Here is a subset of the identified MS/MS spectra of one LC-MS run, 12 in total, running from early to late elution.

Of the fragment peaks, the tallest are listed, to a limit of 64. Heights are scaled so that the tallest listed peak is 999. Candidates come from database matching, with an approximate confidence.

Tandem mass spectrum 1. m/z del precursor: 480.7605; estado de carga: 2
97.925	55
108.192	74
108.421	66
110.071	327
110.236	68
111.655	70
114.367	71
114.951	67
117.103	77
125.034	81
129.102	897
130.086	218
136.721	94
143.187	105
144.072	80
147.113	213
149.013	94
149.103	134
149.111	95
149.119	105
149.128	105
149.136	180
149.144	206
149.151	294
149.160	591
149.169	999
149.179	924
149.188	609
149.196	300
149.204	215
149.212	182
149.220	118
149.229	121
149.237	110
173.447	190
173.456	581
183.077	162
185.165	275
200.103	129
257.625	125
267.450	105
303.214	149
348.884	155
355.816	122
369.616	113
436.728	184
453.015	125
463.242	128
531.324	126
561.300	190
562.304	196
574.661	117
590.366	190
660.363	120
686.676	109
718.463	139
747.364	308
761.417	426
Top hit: AQTELDRK
Probability correct: 90%
Calculated mass: 959.5036 Da; Intensity explained: 21%
Assigned peaks: y1-H2O 129.102; y6 761.417; y1-NH3 130.086; y1 147.113; y7-NH3^2 436.728; b2-NH3 183.077; y2 303.214; b2 200.103; y4 531.324; y5 660.363

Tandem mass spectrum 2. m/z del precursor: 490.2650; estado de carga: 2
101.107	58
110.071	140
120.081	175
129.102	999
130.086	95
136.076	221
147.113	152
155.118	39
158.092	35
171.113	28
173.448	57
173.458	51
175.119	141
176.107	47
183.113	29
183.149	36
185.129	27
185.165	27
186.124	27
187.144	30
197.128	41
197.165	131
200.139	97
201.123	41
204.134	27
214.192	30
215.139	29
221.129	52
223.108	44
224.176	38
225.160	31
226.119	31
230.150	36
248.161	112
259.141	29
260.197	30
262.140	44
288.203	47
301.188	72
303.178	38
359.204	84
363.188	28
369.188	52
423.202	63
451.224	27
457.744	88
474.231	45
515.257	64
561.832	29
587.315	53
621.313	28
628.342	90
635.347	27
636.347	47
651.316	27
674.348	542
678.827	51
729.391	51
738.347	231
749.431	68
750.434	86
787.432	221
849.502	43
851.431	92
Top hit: KISLDM(+15.99)TR
Probability correct: 90%
Calculated mass: 978.5168 Da; Intensity explained: 31%
Assigned peaks: y6-CH4SO 674.348; y6 738.347; y7-CH4SO 787.432; y1 175.119; y7 851.431; y3-CH4SO 359.204; y3 423.202; a1 101.107; y5-CH4SO 587.315; y4-CH4SO 474.231; b2-H2O 224.176; y1-NH3 158.092; b2-NH3 225.160; a2 214.192; y2-NH3 259.141; y5 651.316

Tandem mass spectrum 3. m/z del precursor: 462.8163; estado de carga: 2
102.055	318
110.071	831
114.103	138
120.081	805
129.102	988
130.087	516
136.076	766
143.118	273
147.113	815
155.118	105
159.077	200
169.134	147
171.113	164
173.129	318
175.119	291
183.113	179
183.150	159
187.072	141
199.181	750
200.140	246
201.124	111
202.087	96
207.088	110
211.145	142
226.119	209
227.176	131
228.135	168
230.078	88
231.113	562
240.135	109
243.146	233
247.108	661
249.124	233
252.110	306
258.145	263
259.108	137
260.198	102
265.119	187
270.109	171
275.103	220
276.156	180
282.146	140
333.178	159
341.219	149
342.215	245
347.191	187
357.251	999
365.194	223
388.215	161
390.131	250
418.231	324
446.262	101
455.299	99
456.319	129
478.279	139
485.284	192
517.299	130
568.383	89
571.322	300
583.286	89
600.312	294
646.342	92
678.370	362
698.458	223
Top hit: LINKVPLK
Probability correct: 99%
Calculated mass: 923.6168 Da; Intensity explained: 30%
Assigned peaks: y3 357.251; y1-H2O 129.102; y1 147.113; a2 199.181; y1-NH3 130.087; internal-NKV 342.215; y6 698.458; b3 341.219; b2 227.176; y4 456.319; y2 260.198; internal-INKV 455.299; b5 568.383

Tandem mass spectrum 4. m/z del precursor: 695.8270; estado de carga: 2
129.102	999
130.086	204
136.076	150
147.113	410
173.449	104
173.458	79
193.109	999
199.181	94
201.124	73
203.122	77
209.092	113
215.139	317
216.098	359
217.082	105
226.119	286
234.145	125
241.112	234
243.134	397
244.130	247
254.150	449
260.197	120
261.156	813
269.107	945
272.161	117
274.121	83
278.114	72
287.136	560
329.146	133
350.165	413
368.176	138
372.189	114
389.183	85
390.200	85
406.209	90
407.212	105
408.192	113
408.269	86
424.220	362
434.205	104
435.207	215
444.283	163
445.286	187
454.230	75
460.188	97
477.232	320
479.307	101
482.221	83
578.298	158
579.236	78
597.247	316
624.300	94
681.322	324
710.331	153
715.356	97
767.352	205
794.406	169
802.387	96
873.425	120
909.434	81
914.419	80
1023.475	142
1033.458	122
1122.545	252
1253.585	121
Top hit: HMVNDIGFSENK
Probability correct: 99%
Calculated mass: 1389.6347 Da; Intensity explained: 52%
Assigned peaks: y1-H2O 129.102; b2 269.107; y2 261.156; b3-H2O 350.165; y1 147.113; y6 681.322; y4 477.232; b5 597.247; y10 1122.545; y2-NH3 244.130; a2 241.112; b7 767.352; y1-NH3 130.086; y7 794.406; b6 710.331; y9 1023.475; b3 368.176; internal-VND 329.146; y11 1253.585; y3-H2O 372.189; internal-SE 217.082; internal-MVND 460.188; y5 624.300; y3 390.200; b4 482.221; y8 909.434; b8 914.419; b5-H2O 579.236
Looks chimeric with: LELC(+57.02)ASHGIC(+57.02)TK [z=2] - b2 243.134; y3 408.192; y5 578.298; y6 715.356; y7 802.387; y8 873.425; y9 1033.458

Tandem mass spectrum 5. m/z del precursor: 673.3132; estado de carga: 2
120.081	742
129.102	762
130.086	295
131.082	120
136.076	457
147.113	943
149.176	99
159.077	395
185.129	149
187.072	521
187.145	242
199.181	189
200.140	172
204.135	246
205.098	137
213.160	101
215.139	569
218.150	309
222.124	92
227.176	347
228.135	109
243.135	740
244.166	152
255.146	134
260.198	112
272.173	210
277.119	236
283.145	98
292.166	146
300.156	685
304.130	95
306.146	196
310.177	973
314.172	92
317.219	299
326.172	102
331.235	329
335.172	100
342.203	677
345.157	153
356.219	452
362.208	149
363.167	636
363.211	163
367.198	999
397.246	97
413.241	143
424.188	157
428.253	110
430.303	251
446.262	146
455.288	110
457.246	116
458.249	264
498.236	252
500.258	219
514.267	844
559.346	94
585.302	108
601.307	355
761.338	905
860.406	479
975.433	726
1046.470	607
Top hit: DALADVC(+57.02)TGGNPR
Probability correct: 99%
Calculated mass: 1344.6092 Da; Intensity explained: 25%
Assigned peaks: y7 761.338; y9 975.433; b3 300.156; y10 1046.470; b2 187.072; y8 860.406; a2 159.077; y6 601.307; y5 500.258; y2 272.173; y2-NH3 255.146

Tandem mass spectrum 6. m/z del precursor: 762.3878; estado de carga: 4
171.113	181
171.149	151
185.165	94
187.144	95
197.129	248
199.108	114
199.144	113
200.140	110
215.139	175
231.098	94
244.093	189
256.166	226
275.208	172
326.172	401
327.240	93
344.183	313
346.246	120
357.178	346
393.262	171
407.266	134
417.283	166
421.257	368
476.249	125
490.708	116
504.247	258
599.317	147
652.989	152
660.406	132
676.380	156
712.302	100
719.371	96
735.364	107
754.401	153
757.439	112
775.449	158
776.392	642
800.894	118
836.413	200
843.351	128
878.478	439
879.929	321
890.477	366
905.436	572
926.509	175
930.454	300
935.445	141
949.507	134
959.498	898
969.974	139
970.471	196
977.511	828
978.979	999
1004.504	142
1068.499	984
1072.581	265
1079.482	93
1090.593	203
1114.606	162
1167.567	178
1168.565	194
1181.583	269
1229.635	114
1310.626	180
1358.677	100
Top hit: VLAHPASVDSIPTSANQEDHVSMGSVAAKK
Probability correct: 99%
Calculated mass: 3045.5189 Da; Intensity explained: 55%
Assigned peaks: y19^2 978.979; b10-H2O 959.498; b10 977.511; y9 878.478; b4 421.257; b9 890.477; internal-PTSA 357.178; y17^2 879.929; y18^2 930.454; b11-H2O 1072.581; b11 1090.593; y16^2 836.413; y19-NH3^2 970.471; internal-VA 171.113; y2 275.208; a4 393.262; y4 417.283; y11 1114.606; b8 775.449; b7 676.380; y19^3 652.989; y19-H2O^2 969.974; a10 949.507; y7 660.406; y3 346.246; y15^2 800.894; y12 1229.635; internal-PT 199.108; b8-H2O 757.439; internal-AK 200.140; y14-NH3^2 735.364; y13 1358.677; a2 185.165
Looks chimeric with: ITEIYEGTSEVQR [z=2] - b2 215.139; b3 344.183; y6 719.371; y7 776.392; y8 905.436; y9 1068.499; y10 1181.583; y11 1310.626

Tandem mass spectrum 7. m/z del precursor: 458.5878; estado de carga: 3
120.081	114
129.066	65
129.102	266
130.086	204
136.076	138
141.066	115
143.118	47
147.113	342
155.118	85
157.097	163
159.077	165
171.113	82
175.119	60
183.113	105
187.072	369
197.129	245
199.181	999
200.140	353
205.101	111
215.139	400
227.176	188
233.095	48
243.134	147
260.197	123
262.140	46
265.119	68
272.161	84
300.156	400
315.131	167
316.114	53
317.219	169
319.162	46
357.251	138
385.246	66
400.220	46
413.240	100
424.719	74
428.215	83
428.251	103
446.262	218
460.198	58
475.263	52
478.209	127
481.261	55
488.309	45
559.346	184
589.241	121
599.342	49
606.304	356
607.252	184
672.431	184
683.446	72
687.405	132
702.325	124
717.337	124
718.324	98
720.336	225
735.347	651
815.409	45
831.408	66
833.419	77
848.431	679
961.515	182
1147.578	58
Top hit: LIGEIIEMRGDK
Probability correct: 99%
Calculated mass: 1372.7384 Da; Intensity explained: 59%
Assigned peaks: a2 199.181; y7 848.431; y6 735.347; internal-IGE 300.156; internal-EI-CO 215.139; internal-GE 187.072; y5 606.304; y1 147.113; y1-H2O 129.102; y1-NH3 130.086; b2 227.176; y8 961.515; internal-GE-CO 159.077; internal-EI 243.134; y6-H2O 717.337; b4 413.240; y6-NH3 718.324; internal-IG 171.113; y7^2 424.719; a4 385.246; y7-NH3 831.408; y10 1147.578; internal-MRGD 460.198; y8^2 481.261; y4 475.263; internal-IG-CO 143.118; y2 262.140; y3 319.162

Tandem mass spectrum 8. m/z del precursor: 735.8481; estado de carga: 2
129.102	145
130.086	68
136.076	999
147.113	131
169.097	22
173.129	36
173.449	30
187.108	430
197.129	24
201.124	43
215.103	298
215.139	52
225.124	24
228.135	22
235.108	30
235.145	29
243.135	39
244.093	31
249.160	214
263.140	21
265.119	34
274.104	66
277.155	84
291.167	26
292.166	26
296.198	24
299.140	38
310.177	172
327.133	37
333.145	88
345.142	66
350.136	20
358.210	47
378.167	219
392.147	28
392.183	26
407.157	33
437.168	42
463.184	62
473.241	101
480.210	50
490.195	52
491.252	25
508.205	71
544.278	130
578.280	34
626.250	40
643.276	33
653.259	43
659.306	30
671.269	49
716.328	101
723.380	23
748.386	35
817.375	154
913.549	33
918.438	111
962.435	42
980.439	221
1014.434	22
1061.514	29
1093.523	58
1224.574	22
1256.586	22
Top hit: DVYLYTGDAYYK
Probability correct: 90%
Calculated mass: 1469.6715 Da; Intensity explained: 77%
Assigned peaks: imm Y 136.076; a2 187.108; b2 215.103; y8 980.439; b3 378.167; internal-YL-CO 249.160; y2 310.177; y7 817.375; y1-H2O 129.102; y1 147.113; y4 544.278; y3 473.241; y6 716.328; internal-YL 277.155; y1-NH3 130.086; internal-TGDA 345.142; internal-TGD 274.104; y9 1093.523; y8-H2O 962.435; internal-YTGD 437.168; internal-YY-CO 299.140; internal-YY 327.133; internal-YT 265.119; internal-GDAY 407.157; internal-GDA 244.093; internal-AY 235.108; y5 659.306; internal-VY-CO 235.145; y2-H2O 292.166; b4 491.252; y10 1256.586; internal-VY 263.140; internal-DAY 350.136

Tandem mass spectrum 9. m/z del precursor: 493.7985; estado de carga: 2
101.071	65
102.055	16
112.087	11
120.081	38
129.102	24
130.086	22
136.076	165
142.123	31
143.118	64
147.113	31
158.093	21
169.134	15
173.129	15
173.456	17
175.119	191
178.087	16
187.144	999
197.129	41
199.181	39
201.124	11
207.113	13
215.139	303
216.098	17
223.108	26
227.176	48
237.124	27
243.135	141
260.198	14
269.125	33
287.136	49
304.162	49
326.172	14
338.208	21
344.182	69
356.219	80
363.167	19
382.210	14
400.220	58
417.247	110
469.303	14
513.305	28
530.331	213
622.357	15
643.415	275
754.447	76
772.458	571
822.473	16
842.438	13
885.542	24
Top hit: TLEILLER
Probability correct: 99%
Calculated mass: 985.5808 Da; Intensity explained: 83%
Assigned peaks: a2 187.144; y6 772.458; b2 215.139; y5 643.415; y4 530.331; y1 175.119; internal-LE 243.135; y3 417.247; internal-LEI 356.219; y6-H2O 754.447; b3 344.182; y3-NH3 400.220; y2 304.162; y2-NH3 287.136; internal-IL 227.176; b2-H2O 197.129; internal-IL-CO 199.181; y4-NH3 513.305; y7 885.542; internal-LEI-H2O 338.208; y1-NH3 158.093; imm E 102.055; internal-LEIL 469.303; b3-H2O 326.172; imm R-NH3 112.087

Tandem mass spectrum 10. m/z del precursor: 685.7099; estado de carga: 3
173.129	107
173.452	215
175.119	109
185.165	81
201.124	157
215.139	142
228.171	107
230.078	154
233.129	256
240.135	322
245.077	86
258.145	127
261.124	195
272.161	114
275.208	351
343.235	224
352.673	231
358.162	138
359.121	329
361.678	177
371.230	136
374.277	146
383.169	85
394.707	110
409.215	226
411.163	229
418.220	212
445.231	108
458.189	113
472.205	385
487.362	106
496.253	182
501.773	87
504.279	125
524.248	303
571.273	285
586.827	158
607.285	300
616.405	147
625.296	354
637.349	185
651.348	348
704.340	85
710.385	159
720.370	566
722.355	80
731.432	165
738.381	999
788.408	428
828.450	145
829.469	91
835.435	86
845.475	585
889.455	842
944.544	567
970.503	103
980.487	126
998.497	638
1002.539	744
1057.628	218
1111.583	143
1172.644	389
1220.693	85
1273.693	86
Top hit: GTDHITLPYIVNDELVKK
Probability correct: 99%
Calculated mass: 2054.1048 Da; Intensity explained: 60%
Assigned peaks: b7 738.381; b9 998.497; y7 845.475; y8 944.544; b13^2 720.370; internal-NDEL 472.205; b6 625.296; y2 275.208; internal-NDE 359.121; b5 524.248; b6-H2O 607.285; internal-PY-CO 233.129; b4 411.163; b8-H2O^2 409.215; y9 1057.628; b8^2 418.220; internal-PY 261.124; a5 496.253; y6 731.432; a7 710.385; internal-ND 230.078; y5 616.405; y3 374.277; y7-NH3 828.450; b10 1111.583; internal-IT 215.139; internal-DEL 358.162; b9-H2O 980.487; internal-VNDE 458.189; internal-VK 228.171; y4 487.362; a9 970.503; internal-DE 245.077; b8 835.435; y10 1220.693; a4 383.169

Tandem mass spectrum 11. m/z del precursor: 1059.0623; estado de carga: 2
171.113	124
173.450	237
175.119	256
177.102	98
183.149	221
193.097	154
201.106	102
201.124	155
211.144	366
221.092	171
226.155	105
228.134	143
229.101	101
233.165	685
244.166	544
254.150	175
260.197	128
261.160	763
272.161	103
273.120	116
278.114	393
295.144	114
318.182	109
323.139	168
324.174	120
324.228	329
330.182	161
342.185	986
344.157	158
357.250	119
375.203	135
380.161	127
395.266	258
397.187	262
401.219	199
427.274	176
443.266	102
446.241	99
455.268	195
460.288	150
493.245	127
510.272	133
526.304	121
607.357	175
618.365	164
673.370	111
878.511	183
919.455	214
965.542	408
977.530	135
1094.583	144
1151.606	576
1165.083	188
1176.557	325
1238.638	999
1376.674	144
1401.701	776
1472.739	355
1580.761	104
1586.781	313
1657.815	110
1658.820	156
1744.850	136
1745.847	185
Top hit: MPLIAFNINLATTNMDIPK
Probability correct: 90%
Calculated mass: 2116.1061 Da; Intensity explained: 19%
Assigned peaks: b3 342.185; y2 244.166; y8 919.455; b4 455.268; a4 427.274; b5 526.304; b3-H2O 324.174; y3 357.250; b6 673.370; y2-H2O 226.155; a2 201.106; b2 229.101
Looks chimeric with: LFISANAYSGESGTIFSVVR [z=2] - y1 175.119; b2 261.160; y4 460.288; y5 607.357; y8 878.511; y9 965.542; y10 1094.583; y11 1151.606; y12 1238.638; y13 1401.701; y14 1472.739; y15 1586.781; y16 1657.815; y17 1744.850; b17 1745.847

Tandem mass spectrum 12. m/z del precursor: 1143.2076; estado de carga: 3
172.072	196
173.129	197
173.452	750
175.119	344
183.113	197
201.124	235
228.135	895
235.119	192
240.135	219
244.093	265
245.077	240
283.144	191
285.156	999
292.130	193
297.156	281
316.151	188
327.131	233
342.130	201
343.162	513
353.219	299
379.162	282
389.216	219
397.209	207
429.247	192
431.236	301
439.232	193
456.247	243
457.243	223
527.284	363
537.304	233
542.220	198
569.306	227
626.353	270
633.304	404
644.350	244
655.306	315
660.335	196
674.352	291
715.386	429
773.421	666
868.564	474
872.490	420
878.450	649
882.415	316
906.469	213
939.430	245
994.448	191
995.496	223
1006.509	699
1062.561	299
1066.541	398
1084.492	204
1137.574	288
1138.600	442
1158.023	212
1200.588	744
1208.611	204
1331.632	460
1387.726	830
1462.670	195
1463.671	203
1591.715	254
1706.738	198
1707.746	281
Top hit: LNGIGNNESVLFYQATDEMMGHQYANVQQR
Probability correct: 90%
Calculated mass: 3426.5721 Da; Intensity explained: 35%
Assigned peaks: b3 285.156; b2 228.135; y10 1200.588; y8 1006.509; y7 878.450; y11 1331.632; y6 715.386; y1 175.119; y3 431.236; y14 M+1 1707.746; y13 1591.715; y5 644.350; b6 569.306; y12 M+1 1463.671; y14 1706.738; y12 1462.670; internal-ESV 316.151

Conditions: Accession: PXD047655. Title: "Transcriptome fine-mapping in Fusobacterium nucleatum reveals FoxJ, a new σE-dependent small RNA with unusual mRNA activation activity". The sample was obtained from Fusobacterium nucleatum subsp. nucleatum ATCC 23726. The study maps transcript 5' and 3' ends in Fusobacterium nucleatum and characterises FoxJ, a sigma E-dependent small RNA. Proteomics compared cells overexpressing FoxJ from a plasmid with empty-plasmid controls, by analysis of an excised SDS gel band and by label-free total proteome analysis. The sample: strain: ATCC 23726; material: cells; genome: NZ_CP028109.1. The protease here was trypsin. Fragment spectra were generated by HCD and measured on Orbitrap Fusion.